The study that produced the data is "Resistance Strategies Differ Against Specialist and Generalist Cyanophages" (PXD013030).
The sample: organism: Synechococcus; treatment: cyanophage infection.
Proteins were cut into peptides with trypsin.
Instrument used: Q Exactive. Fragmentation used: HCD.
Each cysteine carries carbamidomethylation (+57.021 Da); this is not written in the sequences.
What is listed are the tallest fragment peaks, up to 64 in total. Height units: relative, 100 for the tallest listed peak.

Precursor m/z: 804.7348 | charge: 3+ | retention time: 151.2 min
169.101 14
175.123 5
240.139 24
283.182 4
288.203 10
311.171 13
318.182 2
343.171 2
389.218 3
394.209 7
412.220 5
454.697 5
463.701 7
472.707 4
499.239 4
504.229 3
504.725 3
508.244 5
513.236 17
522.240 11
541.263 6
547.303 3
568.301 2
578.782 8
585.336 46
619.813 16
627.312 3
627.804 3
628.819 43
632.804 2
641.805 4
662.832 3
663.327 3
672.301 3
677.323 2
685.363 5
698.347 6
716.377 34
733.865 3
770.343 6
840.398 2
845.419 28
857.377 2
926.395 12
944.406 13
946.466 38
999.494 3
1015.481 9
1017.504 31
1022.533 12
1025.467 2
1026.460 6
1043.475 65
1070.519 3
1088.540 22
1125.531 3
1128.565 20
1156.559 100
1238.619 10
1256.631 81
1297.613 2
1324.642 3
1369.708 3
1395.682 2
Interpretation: GERPQSDSSVIPAAATEMPAELR (confident, 99%)
Mods: none | Molecular formula: C100H166N30O37S | Theoretical neutral mass: 2411.1751 Da | Mass error: +3.1 ppm | Matched intensity: 84% | Backbone bonds with an ion: 14 of 22 | Neutral mass: 2411.183 Da
Ions assigned: 288.20: y2; 311.17: internal PAAA; 343.17: b3; 412.22: internal PAAAT; 463.70: b9-H2O++; 472.71: b9++; 513.24: b10-H2O++; 522.24: b10++; 541.26: internal PAAATE; 578.78: b11++; 585.34: y5; 619.81: y12-H2O++; 627.31: b12++; 628.82: y12++; 662.83: b13++; 685.36: y13++; 698.35: b14++; 716.38: y6; 733.87: b15++; 770.34: b7; 840.40: b17-NH3++; 845.42: y7; 857.38: b8; 926.40: b9-H2O; 944.41: b9; 946.47: y8; 999.49: y9-H2O; 1015.48: a10; 1017.50: y9; 1025.47: b10-H2O; 1043.48: b10; 1088.54: y10; 1128.57: a11; 1156.56: b11; 1238.62: y12-H2O; 1256.63: y12; 1324.64: b13; 1369.71: y13; 1395.68: b14